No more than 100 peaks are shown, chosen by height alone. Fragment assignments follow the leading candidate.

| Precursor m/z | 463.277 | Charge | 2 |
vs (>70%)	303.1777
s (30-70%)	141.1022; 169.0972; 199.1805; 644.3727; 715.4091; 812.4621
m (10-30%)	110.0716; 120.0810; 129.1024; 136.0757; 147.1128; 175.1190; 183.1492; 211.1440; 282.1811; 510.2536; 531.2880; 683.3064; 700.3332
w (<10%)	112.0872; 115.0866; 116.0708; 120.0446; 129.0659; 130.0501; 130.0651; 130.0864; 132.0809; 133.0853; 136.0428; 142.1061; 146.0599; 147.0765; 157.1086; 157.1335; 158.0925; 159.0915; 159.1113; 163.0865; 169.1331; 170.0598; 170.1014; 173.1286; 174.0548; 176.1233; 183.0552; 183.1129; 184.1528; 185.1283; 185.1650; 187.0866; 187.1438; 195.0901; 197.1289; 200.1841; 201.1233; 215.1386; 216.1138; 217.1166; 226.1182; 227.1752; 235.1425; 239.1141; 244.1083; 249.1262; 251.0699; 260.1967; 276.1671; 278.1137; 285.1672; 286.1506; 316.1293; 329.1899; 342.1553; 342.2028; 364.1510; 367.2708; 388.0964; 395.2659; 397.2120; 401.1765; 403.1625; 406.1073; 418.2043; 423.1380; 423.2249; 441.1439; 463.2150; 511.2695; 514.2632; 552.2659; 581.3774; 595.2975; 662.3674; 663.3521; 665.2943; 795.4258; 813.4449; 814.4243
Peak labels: 112.09 immonium R-NH3 | 141.10 internal PA-CO | 142.11 internal PA-CO isotope | 157.11 y1-H2O | 157.13 internal AL-CO | 158.09 y1-NH3 | 169.10 internal PA | 170.10 internal PA isotope | 175.12 y1 | 176.12 y1 isotope | 183.15 a2 | 184.15 a2 isotope | 185.13 internal AL | 199.18 internal LL-CO | 200.18 internal LL-CO isotope | 211.14 b2 | 227.18 internal LL | 282.18 b3 | 285.17 y2-H2O | 286.15 y2-NH3 | 303.18 y2 | 342.20 internal LLD | 367.27 a4 | 395.27 b4 | 401.18 y3-NH3 | 418.20 y3 | 514.26 y4-NH3 | 531.29 y4 | 644.37 y5 | 715.41 y6 | 812.46 y7
Candidates, best first:
1) LPALLDQR: 99%
Modifications: none | Theoretical neutral mass: 924.5393 Da | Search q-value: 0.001 | Order not shown by the fragments: none

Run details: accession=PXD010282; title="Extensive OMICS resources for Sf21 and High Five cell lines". Species in the dataset: Spodoptera frugiperda and Trichoplusia ni. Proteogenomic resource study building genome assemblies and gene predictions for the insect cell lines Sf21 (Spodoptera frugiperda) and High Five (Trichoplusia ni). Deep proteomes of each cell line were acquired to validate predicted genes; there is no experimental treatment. Recorded for this sample: strain: Sf21; material: cells; extract: tryptic peptides, high pH reversed-phase prefractionated; method: MaxQuant Andromeda peak list, HCD FTMS. For digestion, trypsin was used. Fragment peaks have been charge-reduced to 1+ wherever their charge could be determined.